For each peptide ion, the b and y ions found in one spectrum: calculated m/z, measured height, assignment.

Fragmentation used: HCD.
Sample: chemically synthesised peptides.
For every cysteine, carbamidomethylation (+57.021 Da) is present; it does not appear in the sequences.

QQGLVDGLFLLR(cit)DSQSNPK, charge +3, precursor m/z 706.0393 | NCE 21
147.113:6 = y1,244.166:84 = y2,257.124:5 = b2,358.208:25 = y3,
445.241:24 = y4,466.725:22 = y8^2,523.267:25 = y9^2,526.298:8 = b5,
573.299:20 = y5,579.809:17 = y10^2,653.344:19 = y11^2,660.331:29 = y6,
775.358:100 = y7,795.910:20 = y14^2,811.431:39 = b8,836.439:7 = b15^2,
845.444:20 = y15^2,879.955:7 = b16^2,932.443:57 = y8,936.976:6 = b17^2,
958.499:65 = b9,1045.527:27 = y9,1071.583:50 = b10,1184.667:21 = b11

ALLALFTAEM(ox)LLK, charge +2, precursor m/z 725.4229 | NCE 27
147.113:16 = y1,185.128:44 = b2,260.197:4 = y2,298.213:66 = b3,
369.250:67 = b4,373.281:4 = y3,482.334:25 = b5,520.316:8 = y4,
541.302:6 = y9^2,629.402:7 = b6,633.362:9 = y11^2,649.359:12 = y5,
720.396:26 = y6,821.444:61 = y7,930.529:3 = b9,968.512:100 = y8,
1081.596:42 = y9,1152.633:35 = y10,1265.717:8 = y11

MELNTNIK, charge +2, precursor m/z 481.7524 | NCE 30
147.113:7 = y1,260.197:5 = y2,261.090:57 = b2,374.174:4 = b3,
374.240:10 = y3,475.287:15 = y4,589.330:38 = y5,702.414:100 = y6,
831.457:62 = y7

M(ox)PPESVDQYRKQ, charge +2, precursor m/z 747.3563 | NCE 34
147.076:5 = y1,245.095:12 = b2,275.171:6 = y2,342.148:4 = b3,
419.214:1 = y6^2,431.272:6 = y3,471.191:4 = b4,512.265:5 = y8^2,
558.223:2 = b5,576.786:5 = y9^2,594.336:10 = y4,625.312:49 = y10^2,
657.291:1 = b6,673.839:66 = y11^2,722.394:40 = y5,837.421:27 = y6,
936.490:13 = y7,1023.522:39 = y8,1152.564:22 = y9,1219.541:1 = b10,
1249.617:100 = y10,1346.670:12 = y11

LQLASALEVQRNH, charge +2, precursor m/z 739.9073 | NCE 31
156.077:47 = y1,242.150:100 = b2,270.120:6 = y2,355.234:41 = b3,
426.221:9 = y3,426.271:8 = b4,513.303:2 = b5,527.275:7 = y9^2,
554.279:22 = y4,562.794:13 = y10^2,584.340:8 = b6,619.336:32 = y11^2,
653.348:18 = y5,683.365:10 = y12^2,782.390:29 = y6,895.474:32 = y7,
966.512:24 = y8,1053.544:48 = y9,1124.581:48 = y10,1209.695:3 = b11,
1237.665:42 = y11,1323.738:8 = b12

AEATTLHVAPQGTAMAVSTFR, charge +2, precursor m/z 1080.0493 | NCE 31
175.119:4 = y1,201.087:3 = b2,272.124:2 = b3,322.187:1 = y2,
373.172:2 = b4,423.235:2 = y3,474.219:3 = b5,510.267:5 = y4,
587.304:6 = b6,609.336:3 = y5,633.319:3 = y12^2,668.838:3 = y13^2,
680.373:4 = y6,724.362:40 = b7,786.901:18 = y15^2,811.413:2 = y7,
823.431:34 = b8,843.443:2 = y16^2,882.450:3 = y8,893.967:2 = y17^2,
894.468:25 = b9,944.491:2 = y18^2,980.009:5 = y19^2,983.498:2 = y9,
1040.519:6 = y10,1168.578:3 = y11,1265.631:98 = y12,1336.668:100 = y13,
1435.736:42 = y14,1550.763:1 = b16,1572.795:27 = y15,1649.832:1 = b17,
1685.879:4 = y16,1786.927:1 = y17

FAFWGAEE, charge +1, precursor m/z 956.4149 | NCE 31
148.060:12 = y1,219.113:89 = b2,277.103:16 = y2,348.140:12 = y3,
366.181:100 = b3,552.261:29 = b4,591.241:65 = y5,609.282:39 = b5,
680.319:24 = b6,738.309:14 = y6

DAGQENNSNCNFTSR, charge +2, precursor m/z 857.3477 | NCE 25
175.119:25 = y1,187.071:37 = b2,244.093:15 = b3,262.151:61 = y2,
363.199:100 = y3,372.151:51 = b4,501.194:49 = b5,510.267:46 = y4,
615.237:14 = b6,624.310:47 = y5,671.776:8 = y11^2,729.280:20 = b7,
735.805:15 = y12^2,764.316:55 = y13^2,784.341:53 = y6,816.312:14 = b8,
898.384:69 = y7,930.355:5 = b9,985.416:91 = y8,1090.385:6 = b10,
1099.458:61 = y9,1213.501:77 = y10,1342.544:52 = y11,1351.497:7 = b12

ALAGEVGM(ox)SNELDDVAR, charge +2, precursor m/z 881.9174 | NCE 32
175.119:32 = y1,185.128:49 = b2,246.156:20 = y2,256.166:14 = b3,
313.187:8 = b4,345.224:45 = y3,442.230:15 = b5,460.251:38 = y4,
575.278:25 = y5,583.261:9 = y10^2,688.362:37 = y6,817.405:20 = y7,
931.448:23 = y8,1018.480:80 = y9,1165.515:15 = y10,1222.537:100 = y11,
1321.605:40 = y12,1507.669:14 = y14

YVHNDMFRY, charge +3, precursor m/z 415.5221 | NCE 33
182.081:7 = y1,243.129:2 = y3^2,257.624:2 = b4^2,263.139:1 = b2,
315.138:10 = b5^2,338.182:19 = y2,400.198:17 = b3,485.251:100 = y3,
491.714:48 = y7^2,514.241:4 = b4,532.243:4 = b8^2,541.248:11 = y8^2,
616.291:31 = y4,629.268:22 = b5,731.318:19 = y5,760.308:1 = b6,
845.361:64 = y6,982.420:3 = y7

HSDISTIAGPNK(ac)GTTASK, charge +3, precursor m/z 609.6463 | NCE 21
147.113:7 = y1,234.145:9 = y2,305.182:2 = y3,377.690:34 = b7^2,
406.230:6 = y4,413.209:40 = b8^2,441.719:17 = b9^2,453.209:3 = b4,
473.254:79 = y9^2,501.764:100 = y10^2,507.277:2 = y5,537.283:57 = y11^2,
564.299:24 = y6,593.825:3 = y12^2,632.320:24 = b12^2,641.289:30 = b6,
734.404:3 = y7,754.373:36 = b7,825.410:43 = b8,848.447:8 = y8,
882.432:30 = b9,945.500:39 = y9,1002.521:56 = y10,1073.559:27 = y11

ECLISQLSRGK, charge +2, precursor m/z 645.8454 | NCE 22
147.113:6 = y1,204.134:9 = y2,290.081:26 = b2,403.165:44 = b3,
447.267:24 = y4,516.249:24 = b4,560.352:21 = y5,581.324:29 = y10^2,
688.410:24 = y6,775.442:100 = y7,888.526:50 = y8,1001.610:26 = y9,
1087.556:6 = b9

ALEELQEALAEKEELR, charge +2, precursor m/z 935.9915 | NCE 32
175.119:29 = y1,185.128:82 = b2,288.203:54 = y2,314.171:56 = b3,
417.246:24 = y3,443.214:91 = b4,494.277:1 = y8^2,529.796:4 = y9^2,
546.288:26 = y4,556.298:32 = b5,594.317:3 = y10^2,658.346:16 = y11^2,
674.383:46 = y5,684.356:14 = b6,714.888:25 = y12^2,779.410:24 = y13^2,
803.426:47 = y6,813.399:19 = b7,843.931:26 = y14^2,874.463:100 = y7,
884.436:18 = b8,900.473:7 = y15^2,987.547:76 = y8,997.520:6 = b9,
1058.584:97 = y9,1068.557:3 = b10,1187.627:93 = y10,1197.600:3 = b11,
1315.685:86 = y11,1428.769:31 = y12,1454.737:2 = b13,1557.812:11 = y13,
1583.780:5 = b14,1686.854:6 = y14,1696.864:2 = b15

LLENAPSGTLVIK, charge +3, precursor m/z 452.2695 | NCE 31
147.113:50 = y1,227.175:100 = b2,260.197:62 = y2,356.218:26 = b3,
359.265:26 = y3,407.755:26 = y8^2,470.261:55 = b4,472.349:10 = y4,
500.295:12 = y10^2,541.298:57 = b5,630.419:12 = y6,717.451:26 = y7,
814.503:12 = y8